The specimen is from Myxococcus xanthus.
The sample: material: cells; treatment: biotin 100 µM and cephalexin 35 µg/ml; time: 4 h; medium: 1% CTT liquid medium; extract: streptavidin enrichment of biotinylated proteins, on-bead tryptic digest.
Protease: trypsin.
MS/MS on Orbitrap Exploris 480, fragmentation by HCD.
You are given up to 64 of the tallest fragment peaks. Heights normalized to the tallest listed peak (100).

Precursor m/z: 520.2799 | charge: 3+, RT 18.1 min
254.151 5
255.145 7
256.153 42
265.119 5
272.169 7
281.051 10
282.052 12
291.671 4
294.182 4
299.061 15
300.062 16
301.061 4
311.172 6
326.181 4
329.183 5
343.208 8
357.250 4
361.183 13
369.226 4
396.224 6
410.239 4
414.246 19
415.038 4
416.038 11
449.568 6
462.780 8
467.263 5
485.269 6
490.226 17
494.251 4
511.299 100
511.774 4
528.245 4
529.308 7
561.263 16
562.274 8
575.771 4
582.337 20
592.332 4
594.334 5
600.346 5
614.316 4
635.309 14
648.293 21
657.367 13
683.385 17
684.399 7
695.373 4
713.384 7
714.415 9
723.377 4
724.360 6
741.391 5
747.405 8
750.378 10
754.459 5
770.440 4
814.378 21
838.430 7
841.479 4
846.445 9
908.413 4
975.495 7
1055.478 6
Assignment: TLGGVATGLDDEVRR - 50%
Neutral mass: 1557.818 Da
Fragment assignments:
b8	657.367
b4-H2O	311.172
b7	600.346
b3-H2O	254.151
b4	329.183
b9	770.440
b5-H2O	410.239
Probable second peptide in the scan: IEKDTERDYFMSAEDAR/4 at m/z 519.74, with y3 361.183, y4 490.226, y5 561.263, y6 648.293